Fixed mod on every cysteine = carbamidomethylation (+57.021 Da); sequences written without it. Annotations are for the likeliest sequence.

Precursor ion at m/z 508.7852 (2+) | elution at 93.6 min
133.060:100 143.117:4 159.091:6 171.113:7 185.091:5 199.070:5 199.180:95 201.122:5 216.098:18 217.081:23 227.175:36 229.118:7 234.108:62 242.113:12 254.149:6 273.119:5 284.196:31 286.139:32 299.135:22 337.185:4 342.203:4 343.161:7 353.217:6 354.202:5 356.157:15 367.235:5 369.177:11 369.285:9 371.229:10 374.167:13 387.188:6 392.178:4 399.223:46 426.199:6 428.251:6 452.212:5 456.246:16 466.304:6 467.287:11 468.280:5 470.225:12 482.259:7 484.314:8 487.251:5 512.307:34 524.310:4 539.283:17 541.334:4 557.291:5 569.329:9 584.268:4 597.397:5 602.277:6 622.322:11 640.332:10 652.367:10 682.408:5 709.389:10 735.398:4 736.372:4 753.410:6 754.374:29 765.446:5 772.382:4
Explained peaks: y_1 (133.06), a_2 (199.18), y_2 (234.11), internal-IGID (399.22), b_2 (227.18), b_5 (512.31), internal-GID (286.14), b_3 (284.20), y_2-NH3 (217.08), y_2-H2O (216.10), y_4-H2O (374.17), a_5 (484.31), internal-ID (229.12), internal-IG (171.11), y_6-H2O (602.28), internal-DLGT (387.19), y_5-H2O (487.25), internal-ID-CO (201.12), b_8-H2O (765.45), b_7 (682.41), y_4 (392.18), internal-IDL (342.20), y_8-H2O (772.38), internal-IG-CO (143.12)
First choice: IIGIDLGTTN - 0.99
PTMs: none; Chemical formula: C44H77N11O16; Monoisotopic mass: 1015.5550 Da; Explained intensity: 62%; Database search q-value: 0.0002; Residues the ladder does not order: I4-D5

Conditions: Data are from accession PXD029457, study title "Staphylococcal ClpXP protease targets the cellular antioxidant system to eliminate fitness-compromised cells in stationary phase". Origin (species): Staphylococcus aureus. 100 µg protein reduced (DTT), alkylated (iodoacetamide), trypsin digested, C18 cleaned; 500 ng on 50 cm PepMap C18 nanoLC, 155 min gradient; Orbitrap Fusion Lumos DDA, HCD, MS1 120k, MS2 30k. Digestion of the proteins employed trypsin. Recorded on Orbitrap Fusion Lumos.